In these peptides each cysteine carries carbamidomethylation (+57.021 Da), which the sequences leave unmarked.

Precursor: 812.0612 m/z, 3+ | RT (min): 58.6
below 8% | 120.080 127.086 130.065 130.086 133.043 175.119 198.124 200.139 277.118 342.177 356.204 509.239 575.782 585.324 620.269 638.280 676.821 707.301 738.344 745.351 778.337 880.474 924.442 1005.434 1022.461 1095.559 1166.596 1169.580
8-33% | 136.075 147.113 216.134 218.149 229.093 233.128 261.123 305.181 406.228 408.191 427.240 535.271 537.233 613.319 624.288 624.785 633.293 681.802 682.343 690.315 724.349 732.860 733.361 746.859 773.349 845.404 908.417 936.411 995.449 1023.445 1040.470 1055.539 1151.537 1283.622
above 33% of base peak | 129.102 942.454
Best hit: RAQAWCYSKNNIPYFETSAK
Est. probability: 0.99
Chemical formula: C109H160N30O32S
Theoretical neutral mass: 2433.1536 Da
Precursor error: +3.4 ppm
Share of listed intensity explained: 84%
Bond coverage: 17 of 19
Protein match: Ras-related protein Rab-7a (RAB7A, P51149)
Position in protein: 138-157
Observed mass: 2433.162 Da
Order not shown by the fragments: R1-Q3
Annotation: 120.080 (Imm-F), 129.102 (y1-H2O), 130.086 (y1-NH3), 133.043 (Imm-C(cam)), 136.075 (Imm-Y), 147.113 (y1), 198.124 (internal SK-H2O), 200.139 (y2-H2O), 216.134 (internal SK), 218.149 (y2), 229.093 (internal NN), 233.128 (internal PY-CO), 261.123 (internal PY), 277.118 (internal FE), 305.181 (y3), 342.177 (internal NNI), 356.204 (b3), 406.228 (y4), 408.191 (internal PYF), 427.240 (b4), 535.271 (y5), 537.233 (internal PYFE), 585.324 (a5), 613.319 (b5), 624.288 (b10-H2O++), 624.785 (b10-NH3++), 633.293 (b10++), 638.280 (internal PYFET), 681.802 (b11-NH3++), 682.343 (y6), 690.315 (b11++), 738.344 (b12-NH3++), 745.351 (a6), 746.859 (b12++), 773.349 (b6), 845.404 (y7), 908.417 (a7), 924.442 (y8-H2O), 936.411 (b7), 942.454 (y8), 995.449 (a8), 1005.434 (b8-H2O), 1023.445 (b8), 1055.539 (y9), 1151.537 (b9), 1169.580 (y10), 1283.622 (y11)

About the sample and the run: Derived from Homo sapiens. Sample conditions: clinical group: histologically normal; time: adult; material: gallbladder; extract: basic reversed-phase peptide fractionation; method: basic reversed-phase fractionation, LTQ Orbitrap Elite; fraction: 17. Cleavage enzyme: trypsin. The data were collected using HCD fragmentation.